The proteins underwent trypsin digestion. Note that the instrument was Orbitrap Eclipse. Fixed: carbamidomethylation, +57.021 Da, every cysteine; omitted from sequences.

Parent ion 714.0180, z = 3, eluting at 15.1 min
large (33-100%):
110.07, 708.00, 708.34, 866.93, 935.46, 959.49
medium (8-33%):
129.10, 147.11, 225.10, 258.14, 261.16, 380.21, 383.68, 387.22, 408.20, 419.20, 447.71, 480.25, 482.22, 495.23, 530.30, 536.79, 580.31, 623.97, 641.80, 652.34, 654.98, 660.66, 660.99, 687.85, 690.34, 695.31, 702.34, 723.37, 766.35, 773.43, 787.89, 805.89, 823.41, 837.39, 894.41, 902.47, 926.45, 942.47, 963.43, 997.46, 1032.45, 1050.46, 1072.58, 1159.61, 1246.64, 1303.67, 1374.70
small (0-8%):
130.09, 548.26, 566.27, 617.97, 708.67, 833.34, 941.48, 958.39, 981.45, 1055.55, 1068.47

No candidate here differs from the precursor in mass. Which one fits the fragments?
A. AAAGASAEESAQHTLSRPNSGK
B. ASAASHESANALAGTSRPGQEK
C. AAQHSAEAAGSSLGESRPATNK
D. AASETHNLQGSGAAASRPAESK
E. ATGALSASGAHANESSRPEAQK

The answer is C.

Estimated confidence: 99%
Identified fragments: 147.11 (y(1)), 261.16 (y(2)), 530.30 (y(5)), 773.43 (y(7)), 387.22 (y(7)++), 902.47 (y(8)), 959.49 (y(9)), 480.25 (y(9)++), 1072.58 (y(10)), 536.79 (y(10)++), 1159.61 (y(11)), 580.31 (y(11)++), 1246.64 (y(12)), 1303.67 (y(13)), 652.34 (y(13)++), 1374.70 (y(14)), 687.85 (y(14)++), 723.37 (y(15)++), 787.89 (y(16)++), 823.41 (y(17)++), 866.93 (y(18)++), 935.46 (y(19)++), 623.97 (y(19)+++), 690.34 (y(21)+++), 408.20 (b(4)), 495.23 (b(5)), 566.27 (b(6)), 695.31 (b(7)), 766.35 (b(8)), 383.68 (b(8)++), 837.39 (b(9)), 419.20 (b(9)++), 894.41 (b(10)), 447.71 (b(10)++), 981.45 (b(11)), 1068.47 (b(12)), 805.89 (b(17)++), 997.46 (b(21)++), 129.10 (y(1)-H2O), 130.09 (y(1)-NH3), 941.48 (y(9)-H2O), 942.47 (y(9)-NH3), 1055.55 (y(10)-NH3), 926.45 (y(19)-H2O++), 548.26 (b(6)-H2O), 963.43 (b(11)-H2O), 482.22 (b(11)-H2O++), 1050.46 (b(12)-H2O), 380.21 (a(4)), 708.34 (p-NH3+++), 225.10 (internal HS), 258.14 (internal SLG), 110.07 (immonium H)